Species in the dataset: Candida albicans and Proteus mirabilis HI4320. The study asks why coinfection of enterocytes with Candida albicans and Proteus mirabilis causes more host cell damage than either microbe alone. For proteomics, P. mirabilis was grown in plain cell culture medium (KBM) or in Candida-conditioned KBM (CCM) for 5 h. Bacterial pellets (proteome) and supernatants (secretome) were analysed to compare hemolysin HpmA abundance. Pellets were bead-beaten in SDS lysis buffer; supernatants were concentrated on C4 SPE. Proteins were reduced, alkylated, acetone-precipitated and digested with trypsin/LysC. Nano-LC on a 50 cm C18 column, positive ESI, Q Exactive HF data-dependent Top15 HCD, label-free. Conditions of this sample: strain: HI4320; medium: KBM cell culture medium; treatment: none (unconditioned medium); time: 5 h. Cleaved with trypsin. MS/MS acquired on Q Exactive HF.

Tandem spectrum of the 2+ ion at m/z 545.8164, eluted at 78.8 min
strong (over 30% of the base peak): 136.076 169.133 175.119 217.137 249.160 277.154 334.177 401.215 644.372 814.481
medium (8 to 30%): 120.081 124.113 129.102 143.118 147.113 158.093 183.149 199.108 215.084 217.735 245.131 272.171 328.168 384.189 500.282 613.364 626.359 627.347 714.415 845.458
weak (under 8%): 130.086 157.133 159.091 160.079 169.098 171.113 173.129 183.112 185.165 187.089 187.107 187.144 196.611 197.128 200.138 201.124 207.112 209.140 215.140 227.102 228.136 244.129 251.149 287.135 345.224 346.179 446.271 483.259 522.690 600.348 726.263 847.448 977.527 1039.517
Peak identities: y1+ at 147.113 | y6+ at 644.372 | y8+ at 814.481 | y9+ at 977.527 | b2+ at 277.154 | b8+ at 845.458 | y1-H2O+ at 129.102 | y1-NH3+ at 130.086 | y6-NH3+ at 627.347 | a2+ at 249.160 | internal YVA at 334.177 | Imm-Y at 136.076
Assignment: LYVALNNGVK [99%]
Modifications: none; Chemical formula: C50H83N13O14; Calculated mass: 1089.6182 Da; Intensity explained: 42%; Bond coverage: 5 of 9; Protein match: Uncharacterized protein (AM402_21575, A0A0V9GQZ7); Protein's organism: Proteus mirabilis
Further peaks fit a co-eluting peptide: LMMTLVPER, 2+, precursor 545.29. Ions: y1+ at 175.119 | b2+ at 245.131 | y3+ at 401.215 | y4+ at 500.282 | y5+ at 613.364 | y6+ at 714.415